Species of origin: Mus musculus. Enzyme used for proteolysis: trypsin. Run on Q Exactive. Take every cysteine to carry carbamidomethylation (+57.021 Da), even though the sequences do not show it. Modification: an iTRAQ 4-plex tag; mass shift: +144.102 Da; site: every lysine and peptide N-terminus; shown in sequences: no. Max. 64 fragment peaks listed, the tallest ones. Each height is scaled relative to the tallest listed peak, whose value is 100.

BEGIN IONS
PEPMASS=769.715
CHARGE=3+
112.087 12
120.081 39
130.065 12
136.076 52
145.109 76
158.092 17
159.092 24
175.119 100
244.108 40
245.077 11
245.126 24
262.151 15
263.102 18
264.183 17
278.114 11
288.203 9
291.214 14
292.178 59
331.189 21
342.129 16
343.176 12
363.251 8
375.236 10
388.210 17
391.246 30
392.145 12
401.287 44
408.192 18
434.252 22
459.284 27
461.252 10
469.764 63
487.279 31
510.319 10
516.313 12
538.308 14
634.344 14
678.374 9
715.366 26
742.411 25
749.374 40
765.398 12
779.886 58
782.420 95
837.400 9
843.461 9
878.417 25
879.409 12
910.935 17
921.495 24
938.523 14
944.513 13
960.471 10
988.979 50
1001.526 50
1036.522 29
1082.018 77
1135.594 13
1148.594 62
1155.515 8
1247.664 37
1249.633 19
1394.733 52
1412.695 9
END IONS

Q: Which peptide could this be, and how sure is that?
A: WGVFDEYNVDRPFYISR (firm, 99%)

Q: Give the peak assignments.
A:
- Imm-R-NH3, 112.09
- Imm-F, 120.08
- Imm-Y, 136.08
- whole tag, 145.11
- y1-NH3+, 158.09
- Imm-W, 159.09
- y1+, 175.12
- internal DE, 245.08
- y2-NH3+, 245.13
- y2+, 262.15
- internal FD, 263.10
- internal YN, 278.11
- b1+, 331.19
- y3+, 375.24
- b2+, 388.21
- internal FDE, 392.15
- internal PFY, 408.19
- a3+, 459.28
- y7-NH3++, 461.25
- y7++, 469.76
- b3+, 487.28
- b4+, 634.34
- y11++, 715.37
- b5+, 749.37
- y6-NH3+, 765.40
- y12++, 779.89
- y6+, 782.42
- y13++, 837.40
- b6+, 878.42
- y14++, 910.94
- y7-NH3+, 921.50
- y7+, 938.52
- y15++, 960.47
- y16++, 988.98
- y8-NH3+, 1036.52
- y9-NH3+, 1135.59
- b8+, 1155.52
- y10-NH3+, 1249.63
- y11-NH3+, 1412.70

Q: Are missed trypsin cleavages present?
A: No site was missed.

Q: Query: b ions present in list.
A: b1, b2, b3, b4, b5, b6 and b8.

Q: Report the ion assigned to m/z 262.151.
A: At m/z 262.151 the ion is y2+, which denotes the last 2 residues (SR), charge 1+.

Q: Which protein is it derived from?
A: Chloride channel accessory 3A2 (Clca3a2, Q9EQR4), residues 162 to 178.